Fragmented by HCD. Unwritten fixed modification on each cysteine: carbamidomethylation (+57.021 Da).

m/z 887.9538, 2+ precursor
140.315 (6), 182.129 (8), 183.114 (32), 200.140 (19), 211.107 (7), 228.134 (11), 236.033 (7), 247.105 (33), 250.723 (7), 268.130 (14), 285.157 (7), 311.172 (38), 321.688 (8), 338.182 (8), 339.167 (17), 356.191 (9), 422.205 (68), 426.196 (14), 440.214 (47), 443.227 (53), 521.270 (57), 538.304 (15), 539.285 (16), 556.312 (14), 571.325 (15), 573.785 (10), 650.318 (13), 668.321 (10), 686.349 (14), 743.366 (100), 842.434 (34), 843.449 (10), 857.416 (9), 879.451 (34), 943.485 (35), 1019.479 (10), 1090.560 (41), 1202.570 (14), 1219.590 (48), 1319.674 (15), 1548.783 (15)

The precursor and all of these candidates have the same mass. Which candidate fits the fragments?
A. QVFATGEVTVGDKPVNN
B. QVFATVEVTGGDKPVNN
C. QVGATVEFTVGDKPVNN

C - QVGATVEFTVGDKPVNN. Matched b and y ion counts: 8 for A, 6 for B and 13 for C.

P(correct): 0.99
Assigned peaks: 743.37 = y7; 443.23 = y4; 1219.59 = y11; 440.21 = b5-NH3; 1090.56 = y10; 311.17 = internal PVN; 943.49 = y9; 842.43 = y8; 879.45 = parent-NH3++; 247.11 = y2; 200.14 = a2; 339.17 = b4-NH3; 539.29 = b6-NH3; 538.30 = b6-H2O; 571.33 = y5; 1202.57 = y11-NH3; 426.20 = y4-NH3; 268.13 = b3-NH3; 556.31 = b6; 686.35 = y6; 228.13 = b2; 668.32 = b7-NH3; 356.19 = b4; 338.18 = b4-H2O; 211.11 = b2-NH3; 285.16 = b3